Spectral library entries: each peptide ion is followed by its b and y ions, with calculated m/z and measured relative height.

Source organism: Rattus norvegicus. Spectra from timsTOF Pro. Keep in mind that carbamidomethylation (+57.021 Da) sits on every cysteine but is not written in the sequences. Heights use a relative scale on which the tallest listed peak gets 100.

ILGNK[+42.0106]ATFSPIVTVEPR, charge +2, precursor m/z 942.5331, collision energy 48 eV
227.175 61 b2
272.172 43 y2
398.240 69 b4
401.214 43 y3
500.283 54 y4
568.345 51 b5
601.330 85 y5
639.382 75 b6
700.399 54 y6
740.430 16 b7
813.483 47 y7
887.499 47 b8
910.536 44 y8
974.531 30 b9
997.568 100 y9
1144.636 19 y10
1184.667 21 b11
1245.684 40 y11
1283.736 28 b12
1316.721 42 y12
1384.783 16 b13
1486.826 35 y13

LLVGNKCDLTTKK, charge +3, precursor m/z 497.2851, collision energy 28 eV
227.175 23 b2
275.208 73 y2
433.226 36 y7++
477.303 19 y4
497.273 28 y8++
554.295 50 y9++
582.806 78 y10++
590.387 35 y5
632.340 100 y11++
688.882 49 y12++
705.414 20 y6
865.445 67 y7
900.461 17 b8
993.540 29 y8
1107.583 4 y9
1164.604 22 y10

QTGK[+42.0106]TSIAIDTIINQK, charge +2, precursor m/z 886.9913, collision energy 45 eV
230.114 15 b2
275.171 11 y2
287.135 17 b3
389.214 62 y3
457.241 36 b4
502.298 56 y4
558.288 43 b5
615.382 27 y5
645.320 15 b6
716.430 29 y6
758.404 13 b7
829.441 30 b8
831.457 56 y7
942.525 10 b9
944.541 56 y8
1015.578 100 y9
1057.552 14 b10
1128.662 40 y10
1158.600 7 b11
1215.694 19 y11
1271.684 11 b12
1316.742 20 y12
1384.768 5 b13
1486.848 2 y13
1498.811 15 b14
1543.869 8 y14

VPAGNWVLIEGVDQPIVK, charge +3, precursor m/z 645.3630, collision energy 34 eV
268.166 28 b3
359.265 48 y3
439.230 25 b5
456.318 62 y4
584.377 52 y5
625.309 64 b6
699.404 100 y6
724.378 59 b7
798.472 48 y7
837.462 48 b8
855.493 83 y8
869.480 28 y16++
950.546 31 b9
984.536 48 y9
1079.588 14 b10
1097.620 22 y10
1136.610 19 b11
1210.704 14 y11

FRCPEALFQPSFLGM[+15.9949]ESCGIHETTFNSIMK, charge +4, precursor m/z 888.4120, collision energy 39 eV
278.153 13 y2
381.174 24 b6++
391.237 21 y3
437.716 41 b7++
464.207 11 b3
478.269 12 y4
511.250 30 b8++
575.279 45 b9++
604.292 15 y10++
623.805 23 b10++
667.322 21 b11++
689.345 20 y12++
690.303 17 b5
739.381 6 y6
740.856 25 b12++
761.340 52 b6
769.361 30 y13++
797.398 18 b13++
812.877 30 y14++
825.909 27 b14++
840.428 14 y7
874.424 42 b7
877.398 12 y15++
899.426 9 b15++
941.476 14 y8
950.916 15 y16++
979.426 39 y17++
1021.492 39 b8
1035.968 13 y18++
1070.519 18 y9
1109.502 16 y19++
1115.990 12 b19++
1149.551 61 b9
1153.019 33 y20++
1201.545 100 y21++
1207.578 9 y10
1246.604 6 b10
1265.574 11 y22++
1320.662 5 y11
1333.636 11 b11
1339.108 9 y23++

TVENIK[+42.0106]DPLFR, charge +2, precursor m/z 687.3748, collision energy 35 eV
201.123 20 b2
322.187 13 y2
330.166 31 b3
435.271 13 y3
444.209 20 b4
532.324 81 y4
557.293 24 b5
647.351 43 y5
727.398 25 b6
817.457 100 y6
842.425 9 b7
930.541 25 y7
1044.584 18 y8
1052.562 22 b9
1173.626 29 y9
1272.695 10 y10

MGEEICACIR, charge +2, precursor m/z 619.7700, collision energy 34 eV
318.112 20 b3
447.154 34 b4
448.234 18 y3
519.271 47 y4
560.238 21 b5
679.301 100 y5
792.385 30 y6
921.428 27 y7
951.337 10 b8
1050.471 25 y8
1107.492 43 y9

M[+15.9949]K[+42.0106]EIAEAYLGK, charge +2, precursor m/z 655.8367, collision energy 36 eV
317.218 43 y3
318.148 49 b2
447.191 100 b3
480.282 57 y4
551.319 48 y5
560.275 42 b4
631.312 37 b5
680.361 94 y6
751.398 54 y7
760.355 43 b6
831.392 26 b7
864.483 30 y8
993.525 74 y9
994.455 75 b8
1107.539 26 b9
1163.631 25 y10

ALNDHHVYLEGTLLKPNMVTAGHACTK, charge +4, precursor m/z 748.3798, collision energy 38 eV
337.158 58 y6++
394.196 33 b7++
423.200 37 y8++
475.728 35 b8++
479.228 23 y4
532.270 40 b9++
538.255 46 y10++
551.257 31 b5
596.791 30 b10++
616.287 21 y5
625.302 39 b11++
643.803 33 y12++
673.309 30 y6
675.826 32 b12++
688.316 54 b6
707.850 45 y13++
732.367 30 b13++
744.346 43 y7
764.392 45 y14++
787.385 57 b7
820.934 40 y15++
845.393 100 y8
871.458 23 y16++
899.969 33 y17++
901.483 40 b16++
944.462 29 y9
950.448 20 b8
958.505 41 b17++
964.490 29 y18++
1021.032 30 y19++
1063.532 30 b9
1075.502 29 y10
1159.602 27 b21++
1188.112 37 b22++
1192.575 17 b10
1249.596 18 b11
1286.598 24 y12
1350.644 29 b12
1640.861 5 y15

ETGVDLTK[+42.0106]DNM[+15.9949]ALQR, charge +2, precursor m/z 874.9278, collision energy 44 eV
231.098 23 b2
288.119 33 b3
303.178 36 y2
387.187 49 b4
416.262 83 y3
487.299 34 y4
502.214 62 b5
615.298 73 b6
634.334 16 y5
716.346 11 b7
748.377 64 y6
863.404 100 y7
886.452 11 b8
1001.479 10 b9
1033.510 78 y8
1115.521 13 b10
1134.557 95 y9
1247.641 24 y10
1262.557 11 b11
1333.594 9 b12
1362.668 23 y11
1446.678 7 b13
1461.737 13 y12
1518.758 11 y13
1574.737 2 b14

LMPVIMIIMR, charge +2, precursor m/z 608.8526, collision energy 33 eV
532.328 100 y4
663.368 68 y5
776.452 64 y6
798.462 30 b7
875.521 70 y7
972.573 71 y8

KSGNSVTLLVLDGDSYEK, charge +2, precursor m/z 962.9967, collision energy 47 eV
276.155 38 y2
439.219 39 y3
474.231 59 b5
526.251 100 y4
573.299 41 b6
674.347 44 b7
698.299 54 y6
787.431 55 b8
813.326 41 y7
900.515 28 b9
926.410 57 y8
999.583 51 b10
1025.479 19 y9
1112.667 21 b11
1138.563 16 y10
1227.694 27 b12
1251.647 19 y11
1284.716 16 b13
1352.694 10 y12
1399.743 9 b14
1451.763 24 y13
1486.775 27 b15
1652.838 9 y15